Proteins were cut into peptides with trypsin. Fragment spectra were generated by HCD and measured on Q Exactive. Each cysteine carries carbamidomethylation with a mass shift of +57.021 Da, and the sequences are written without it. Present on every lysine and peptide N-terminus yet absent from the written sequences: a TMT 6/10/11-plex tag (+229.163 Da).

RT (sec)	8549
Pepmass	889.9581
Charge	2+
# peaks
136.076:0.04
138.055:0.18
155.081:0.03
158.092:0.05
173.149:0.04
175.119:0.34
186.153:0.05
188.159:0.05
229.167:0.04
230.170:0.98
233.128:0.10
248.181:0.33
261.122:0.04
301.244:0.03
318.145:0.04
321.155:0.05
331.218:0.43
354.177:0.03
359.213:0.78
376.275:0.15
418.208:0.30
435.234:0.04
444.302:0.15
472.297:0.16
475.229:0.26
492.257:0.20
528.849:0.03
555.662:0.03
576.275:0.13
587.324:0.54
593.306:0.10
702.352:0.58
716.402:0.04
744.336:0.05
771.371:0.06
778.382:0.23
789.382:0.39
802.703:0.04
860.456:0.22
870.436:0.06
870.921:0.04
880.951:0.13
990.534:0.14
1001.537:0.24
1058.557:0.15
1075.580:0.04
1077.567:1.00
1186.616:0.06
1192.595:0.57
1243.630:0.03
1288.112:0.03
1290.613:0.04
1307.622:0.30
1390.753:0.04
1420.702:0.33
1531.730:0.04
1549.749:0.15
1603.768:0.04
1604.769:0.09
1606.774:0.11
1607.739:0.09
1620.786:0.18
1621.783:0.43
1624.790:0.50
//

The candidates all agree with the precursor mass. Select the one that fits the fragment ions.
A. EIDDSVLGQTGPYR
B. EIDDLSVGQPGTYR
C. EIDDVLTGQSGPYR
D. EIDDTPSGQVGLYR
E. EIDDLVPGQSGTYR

EIDDSVLGQTGPYR, candidate A. Count of matched b and y ions: 18 for A, 15 for B, 12 for C, 10 for D and 10 for E.

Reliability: 99%
Ion assignments: 175.119 [y1], 435.234 [y3], 492.257 [y4], 593.306 [y5], 778.382 [y7], 990.534 [y9], 1077.567 [y10], 1192.595 [y11], 1307.622 [y12], 1420.702 [y13], 359.213 [b1], 472.297 [b2], 587.324 [b3], 702.352 [b4], 789.382 [b5], 1001.537 [b7], 1058.557 [b8], 1186.616 [b9], 158.092 [y1-17], 321.155 [y2-17], 418.208 [y3-17], 475.229 [y4-17], 576.275 [y5-17], 771.371 [b5-18], 870.436 [b6-18], 331.218 [a1], 444.302 [a2], 880.951 [p-18^2], 155.081 [internal GP], 233.128 [internal PY-28], 261.122 [internal PY], 318.145 [internal GPY], 136.076 [immonium Y], 230.170 [whole tag]